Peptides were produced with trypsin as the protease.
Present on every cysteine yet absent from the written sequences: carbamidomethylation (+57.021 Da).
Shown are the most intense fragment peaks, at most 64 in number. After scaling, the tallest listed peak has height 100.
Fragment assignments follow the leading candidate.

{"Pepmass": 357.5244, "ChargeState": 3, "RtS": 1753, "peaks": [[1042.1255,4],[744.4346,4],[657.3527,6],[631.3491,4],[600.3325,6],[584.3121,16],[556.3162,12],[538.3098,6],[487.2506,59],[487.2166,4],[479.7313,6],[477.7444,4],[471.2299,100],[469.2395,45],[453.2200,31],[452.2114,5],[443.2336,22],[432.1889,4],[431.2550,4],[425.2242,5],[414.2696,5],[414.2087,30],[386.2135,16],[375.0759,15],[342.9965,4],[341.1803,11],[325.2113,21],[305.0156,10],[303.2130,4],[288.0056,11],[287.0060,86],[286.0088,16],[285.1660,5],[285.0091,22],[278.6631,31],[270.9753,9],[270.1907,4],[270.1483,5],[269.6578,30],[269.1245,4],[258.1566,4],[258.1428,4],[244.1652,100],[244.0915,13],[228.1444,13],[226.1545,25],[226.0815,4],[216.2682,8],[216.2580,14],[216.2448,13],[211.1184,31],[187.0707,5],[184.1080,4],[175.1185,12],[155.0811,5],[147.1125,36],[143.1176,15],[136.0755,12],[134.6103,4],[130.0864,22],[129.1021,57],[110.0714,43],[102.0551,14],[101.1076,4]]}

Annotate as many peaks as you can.
471.2299,b5
244.1652,y2
487.2506,y4
129.1021,y1-H2O
469.2395,y4-H2O
147.1125,y1
211.1184,b2-NH3
453.2200,b5-H2O
414.2087,b4
226.1545,y2-H2O
130.0864,y1-NH3
443.2336,a5
386.2135,a4
584.3121,b6
102.0551,imm. E
244.0915,internal EN
228.1444,b2
556.3162,a6
341.1803,y3-NH3
600.3325,y5
657.3527,y6
285.1660,b3
187.0707,internal GE
226.0815,internal EN-H2O
101.1076,imm. K

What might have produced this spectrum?
ARGEGLENPK
Reliability: almost certain, 99%

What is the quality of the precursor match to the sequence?
By calculation the m/z is 357.5245, which means an error of -0.2 ppm.

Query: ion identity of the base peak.
Ion b5 is the peak at m/z 471.2299: the first 5 residues (ARGEG), charge 1+.

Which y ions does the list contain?
y1, y2, y4, y5 and y6.

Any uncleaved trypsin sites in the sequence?
1, on the C-terminal side of R2.